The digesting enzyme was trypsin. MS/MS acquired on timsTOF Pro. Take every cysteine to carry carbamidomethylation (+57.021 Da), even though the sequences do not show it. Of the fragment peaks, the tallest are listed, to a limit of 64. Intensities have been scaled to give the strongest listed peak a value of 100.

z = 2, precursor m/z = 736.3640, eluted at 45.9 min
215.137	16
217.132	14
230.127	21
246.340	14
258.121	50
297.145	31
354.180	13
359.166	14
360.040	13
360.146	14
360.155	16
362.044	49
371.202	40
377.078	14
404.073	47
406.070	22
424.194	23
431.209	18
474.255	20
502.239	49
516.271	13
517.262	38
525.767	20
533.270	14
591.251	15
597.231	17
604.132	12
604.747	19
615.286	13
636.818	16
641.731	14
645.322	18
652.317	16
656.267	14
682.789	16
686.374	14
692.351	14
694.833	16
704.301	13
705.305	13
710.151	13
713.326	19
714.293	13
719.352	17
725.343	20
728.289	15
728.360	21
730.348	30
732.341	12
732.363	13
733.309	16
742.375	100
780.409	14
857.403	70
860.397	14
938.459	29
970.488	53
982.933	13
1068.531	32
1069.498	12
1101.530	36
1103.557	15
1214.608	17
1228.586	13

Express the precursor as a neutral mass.
Neutral mass: 1470.713 Da; formula: (m/z − 1.00728) × 2.

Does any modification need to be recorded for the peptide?
Negative.

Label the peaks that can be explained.
517.262 (y5); 645.322 (y6); 742.375 (y7); 857.403 (y8); 970.488 (y9); 1101.530 (y10); 1214.608 (y11); 258.121 (b2); 371.202 (b3); 502.239 (b4); 730.348 (b6); 725.343 (y7-NH3); 230.127 (a2); 360.155 (internal-MID)

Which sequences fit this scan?
WALMIDPQGQANK (0.99)

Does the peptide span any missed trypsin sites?
Zero.

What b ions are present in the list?
b2, b3, b4 and b6.

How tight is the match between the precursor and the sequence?
Calculated m/z: 736.3717; error: -10.5 ppm.